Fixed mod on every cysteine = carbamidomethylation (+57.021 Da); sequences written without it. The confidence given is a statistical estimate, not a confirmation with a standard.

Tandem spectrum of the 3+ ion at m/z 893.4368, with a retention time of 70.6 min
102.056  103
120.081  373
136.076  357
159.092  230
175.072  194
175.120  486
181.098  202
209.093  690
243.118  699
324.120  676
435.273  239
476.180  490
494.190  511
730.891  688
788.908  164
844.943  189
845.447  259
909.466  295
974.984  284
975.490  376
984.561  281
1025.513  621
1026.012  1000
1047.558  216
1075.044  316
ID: EPDSTVTMELDAECVPVVRDFIR
ID confidence: high, 90%
PTMs: only the fixed ones
Calculated mass: 2677.2728 Da
Bond coverage: 8 of 22
Protein match: Galectin-3-binding protein (LGALS3BP, A0A3Q2I8H8)
Location: 188-210
Measured neutral mass: 2677.289 Da
Order not fixed by the main ion series: E1-T5, L10-D11, A12-D20, F21-I22
Marked peaks: a1+ = 102.056 | imm(F) = 120.081 | y1+ = 175.120 | b2-H2O+ = 209.093 | b3-H2O+ = 324.120 | y3+ = 435.273 | y12++ = 730.891 | y14++ = 844.943 | y14++ iso1 = 845.447 | y15++ = 909.466 | y16++ = 974.984 | y16++ iso1 = 975.490 | y8-NH3+ = 984.561 | y17++ = 1025.513 | y17++ iso1 = 1026.012 | y18++ = 1075.044

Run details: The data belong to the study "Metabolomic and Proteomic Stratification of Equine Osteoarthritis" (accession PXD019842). Species: Equus caballus. Conditions of this sample: material: synovial fluid; extract: ProteoMiner depleted. The protease here was trypsin. Acquisition instrument: Q Exactive.